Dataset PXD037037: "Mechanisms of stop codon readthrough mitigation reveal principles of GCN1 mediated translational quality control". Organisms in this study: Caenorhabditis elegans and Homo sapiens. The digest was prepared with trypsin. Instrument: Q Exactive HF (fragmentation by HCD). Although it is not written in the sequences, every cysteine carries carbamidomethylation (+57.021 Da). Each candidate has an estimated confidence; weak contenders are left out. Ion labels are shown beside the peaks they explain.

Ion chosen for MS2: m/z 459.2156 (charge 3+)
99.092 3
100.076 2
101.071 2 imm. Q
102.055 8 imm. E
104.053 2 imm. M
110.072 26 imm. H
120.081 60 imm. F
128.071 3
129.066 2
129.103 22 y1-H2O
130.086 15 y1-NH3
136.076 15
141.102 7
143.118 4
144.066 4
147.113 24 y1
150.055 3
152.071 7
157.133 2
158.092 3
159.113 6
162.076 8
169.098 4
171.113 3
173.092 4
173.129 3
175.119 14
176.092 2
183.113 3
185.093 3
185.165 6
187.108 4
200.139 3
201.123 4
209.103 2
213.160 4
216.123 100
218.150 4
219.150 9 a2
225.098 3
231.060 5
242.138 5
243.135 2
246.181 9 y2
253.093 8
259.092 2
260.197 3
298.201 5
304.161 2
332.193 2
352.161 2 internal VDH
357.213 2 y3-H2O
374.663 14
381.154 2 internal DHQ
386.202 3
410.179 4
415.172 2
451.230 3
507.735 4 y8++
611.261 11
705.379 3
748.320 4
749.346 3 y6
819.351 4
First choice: FVDHQNMEEVK
Chance of being right: 90%
Runners-up: nothing close
Modifications: none | Elemental formula: C59H90N16O20S | Monoisotopic mass: 1374.6238 Da | Precursor error: +0.8 ppm | Share of listed intensity explained: 37% | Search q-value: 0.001 | Protein's organism: Caenorhabditis elegans